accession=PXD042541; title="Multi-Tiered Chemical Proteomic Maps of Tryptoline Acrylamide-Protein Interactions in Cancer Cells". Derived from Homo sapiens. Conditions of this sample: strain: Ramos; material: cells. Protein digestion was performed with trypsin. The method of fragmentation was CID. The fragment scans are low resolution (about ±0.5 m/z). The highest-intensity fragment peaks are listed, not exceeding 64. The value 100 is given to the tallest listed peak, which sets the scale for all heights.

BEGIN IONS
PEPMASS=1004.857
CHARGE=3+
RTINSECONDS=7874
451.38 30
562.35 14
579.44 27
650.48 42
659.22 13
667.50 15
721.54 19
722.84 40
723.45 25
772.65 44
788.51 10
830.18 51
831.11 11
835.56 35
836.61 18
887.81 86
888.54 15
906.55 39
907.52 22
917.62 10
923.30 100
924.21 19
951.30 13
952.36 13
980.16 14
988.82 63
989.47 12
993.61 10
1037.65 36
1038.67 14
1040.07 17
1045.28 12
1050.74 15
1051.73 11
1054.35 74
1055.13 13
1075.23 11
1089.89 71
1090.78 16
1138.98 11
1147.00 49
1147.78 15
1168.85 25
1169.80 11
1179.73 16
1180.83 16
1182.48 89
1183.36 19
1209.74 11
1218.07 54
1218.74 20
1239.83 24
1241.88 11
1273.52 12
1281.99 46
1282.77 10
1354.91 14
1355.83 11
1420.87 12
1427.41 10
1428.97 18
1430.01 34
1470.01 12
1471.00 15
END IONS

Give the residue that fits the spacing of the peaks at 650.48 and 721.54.
Difference 71.06, in line with alanine (A) (residue mass 71.04).

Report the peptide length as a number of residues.
Peptide length = 21 residues.

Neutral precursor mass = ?
It comes to 3011.549 Da, via (m/z − 1.00728) × 3.

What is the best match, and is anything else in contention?
(tmtpro)-ILQEYVEHQVDDAMMANAAQK(tmtpro), 99%

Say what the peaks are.
451.38: y1
579.44: y2
650.48: y3
721.54: y4
835.56: y5
906.55: y6
1037.65: y7
1239.83: y9
917.62: y14++
1241.88: y19++
788.51: b4
1050.74: b6
1179.73: b7
659.22: b8++
722.84: b9++
772.65: b10++
830.18: b11++
887.81: b12++
923.30: b13++
988.82: b14++
1054.35: b15++
1089.89: b16++
1147.00: b17++
1182.48: b18++
1218.07: b19++
1281.99: b20++
888.54: y6-H2O
1045.28: b15-H2O++
836.61: y5 13C
907.52: y6 13C
1038.67: y7 13C
1051.73: b6 13C

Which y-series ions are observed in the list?
y1, y2, y3, y4, y5, y6, y7, y9, y14 and y19.

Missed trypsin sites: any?
None.

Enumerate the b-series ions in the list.
b4, b6, b7, b8, b9, b10, b11, b12, b13, b14, b15, b16, b17, b18, b19 and b20.

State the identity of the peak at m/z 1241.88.
The m/z 1241.88 peak is y19++, meaning the last 19 residues (QEYVEHQVDDAMMANAAQK), charge 2+.